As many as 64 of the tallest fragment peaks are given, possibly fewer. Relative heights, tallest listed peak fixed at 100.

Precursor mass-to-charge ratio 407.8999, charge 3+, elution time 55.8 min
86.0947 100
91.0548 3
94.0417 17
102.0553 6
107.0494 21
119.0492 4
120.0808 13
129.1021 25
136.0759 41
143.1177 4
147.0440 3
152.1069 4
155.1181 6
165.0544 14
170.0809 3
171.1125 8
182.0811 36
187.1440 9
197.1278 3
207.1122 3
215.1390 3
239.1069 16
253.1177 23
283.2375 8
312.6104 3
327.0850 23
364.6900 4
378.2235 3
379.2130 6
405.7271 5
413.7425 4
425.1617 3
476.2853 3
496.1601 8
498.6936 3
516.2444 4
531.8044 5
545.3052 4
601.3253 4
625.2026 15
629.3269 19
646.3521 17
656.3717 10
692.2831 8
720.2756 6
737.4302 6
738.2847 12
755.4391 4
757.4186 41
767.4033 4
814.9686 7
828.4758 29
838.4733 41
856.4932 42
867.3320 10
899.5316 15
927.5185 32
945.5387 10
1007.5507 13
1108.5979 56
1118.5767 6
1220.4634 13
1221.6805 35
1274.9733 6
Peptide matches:
1) LTERELKVAY: good
Modified residues: none
Error: +1.1 ppm
Share of listed intensity explained: 39%
Residues whose order the peaks leave open: E3-E5, L6-V8
Annotation: 182.0811 -> y1 +Y, 253.1177 -> y2 +A, 1007.5507 -> y8, 1108.5979 -> y9 +T, 215.1390 -> b2 +LT, 629.3269 -> b5 +ERE, 197.1278 -> b2-H2O, 476.2853 -> b8-H2O++, 187.1440 -> a2, 601.3253 -> a5, 1221.6805 -> precursor, 516.2444 -> internal-TERE, 86.0947 -> imm. L/I, 102.0553 -> imm. E, 136.0759 -> imm. Y

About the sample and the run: This one is from Homo sapiens. The sample: extract: MHC class I immunoprecipitated peptides. The peptides were analyzed without enzymatic digestion. Measured on orbitrap.